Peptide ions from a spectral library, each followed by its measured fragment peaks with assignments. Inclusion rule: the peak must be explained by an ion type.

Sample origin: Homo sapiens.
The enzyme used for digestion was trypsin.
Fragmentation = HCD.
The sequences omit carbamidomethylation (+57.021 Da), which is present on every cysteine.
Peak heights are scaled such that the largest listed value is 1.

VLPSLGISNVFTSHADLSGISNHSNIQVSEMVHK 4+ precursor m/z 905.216
110.07(0.088) immonium H
185.17(0.314) a2
213.16(0.156) b2
266.16(0.043) y2-H2O
280.17(0.148) internal LPS-H2O
284.17(0.119) y2
298.18(0.070) internal LPS
355.20(0.087) internal PSLG
468.28(0.082) internal PSLGI
492.32(0.036) b5-H2O
510.33(0.032) b5
514.28(0.034) y4
704.86(0.033) y12^2
730.35(0.057) y6
805.40(0.037) y14^2
829.43(0.041) y7
852.18(0.463) y32^4
852.43(1.000) y32^4 iso1
852.68(0.945) y32^4 iso2
890.44(0.032) y16^2
890.95(0.039) y16^2 iso1
933.96(0.056) y17^2
957.49(0.057) y8
980.15(0.182) y27^3
990.50(0.038) y18^2
1017.85(0.051) y28^3
1036.84(0.242) y29^3
1048.02(0.055) y19^2
1070.57(0.033) y9
1074.54(0.113) y30^3
1083.54(0.062) y20^2
1103.55(0.104) y31^3
1135.90(0.216) y32^3
1184.62(0.038) y10
1195.59(0.047) y22^2
1246.11(0.060) y23^2
1271.65(0.064) y11
1319.65(0.081) y24^2
Match probability: 99%

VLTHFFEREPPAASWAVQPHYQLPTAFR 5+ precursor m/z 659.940
110.07(0.118) immonium H
136.08(0.075) immonium Y
159.09(1.000) immonium W
169.10(0.066) internal PA
175.12(0.062) y1
185.16(0.102) a2
235.12(0.311) internal PH
239.11(0.087) internal TH
246.12(0.110) internal SW-CO
258.12(0.056) internal WA
274.12(0.072) internal SW
299.17(0.073) internal AVQ
451.27(0.086) b4
494.27(0.137) y4
526.24(0.098) internal QPHY
566.80(0.292) y9^2
591.32(0.898) y5
615.33(0.827) y10^2
628.83(0.624) b10^2
670.35(0.146) y11-H2O^2
670.84(0.360) y11-NH3^2
712.87(0.692) b12^2
728.89(0.277) y12^2
748.39(0.459) b13^2
764.41(0.686) y13^2
782.90(0.441) b14-H2O^2
791.90(0.498) b14^2
832.46(0.270) y7
920.46(0.331) b16^2
995.53(0.494) y8
1132.58(0.278) y9
1229.64(0.499) y10
Match probability: 99%

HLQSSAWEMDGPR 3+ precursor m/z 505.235
102.06(0.159) immonium E
104.05(0.150) immonium M
110.07(0.160) immonium H
159.09(1.000) immonium W
175.12(0.159) y1
223.16(0.076) a2
251.15(0.155) b2
268.13(0.055) b5-H2O^2
272.17(0.066) y2
288.13(0.070) y5^2
316.13(0.055) internal WE
329.19(0.888) y3
361.20(0.074) b3-H2O
379.21(0.072) b3
405.70(0.058) b7^2
437.18(0.106) y7-NH3^2
444.22(0.429) y4
466.24(0.075) b4
535.26(0.136) b5-H2O
553.27(0.128) b5
575.26(0.856) y5
596.32(0.108) a6
606.30(0.445) b6-H2O
624.31(0.663) b6
686.29(0.131) y6-H2O
704.30(0.736) y6
810.39(0.179) b7
890.38(0.186) y7
939.43(0.156) b8
Match probability: 99%

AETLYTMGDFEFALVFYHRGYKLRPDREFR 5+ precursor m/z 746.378
120.08(0.571) immonium F
136.08(0.505) immonium Y
173.09(0.464) a2
187.14(0.549) internal TL-CO
201.09(0.692) b2
205.10(0.342) internal TM-CO
213.09(0.084) internal PD
215.14(0.279) internal TL
233.10(0.141) internal TM
237.12(0.282) internal YT-CO
247.11(0.150) internal YT-H2O
265.12(0.238) internal YT
277.12(0.133) internal FE
284.12(0.553) b3-H2O
302.13(0.635) b3
304.10(0.129) internal MGD
322.19(0.188) y2
378.20(0.113) internal TLY
397.21(0.227) b4-H2O
415.22(0.145) b4
607.33(0.152) y4
661.32(0.078) b6-H2O
680.70(0.186) y15^3
713.72(0.276) y16^3
751.41(0.345) y17^3
775.09(0.449) y18^3
824.11(0.558) y19^3
824.45(1.000) y19^3 iso1
867.13(0.268) y20^3
867.46(0.492) y20^3 iso1
916.15(0.263) y21^3
954.50(0.160) y22^3
973.51(0.746) y23^3
1017.19(0.363) y24^3
1017.52(0.742) y24^3 iso1
1050.87(0.187) y25^3
1051.20(0.416) y25^3 iso1
Match probability: 99%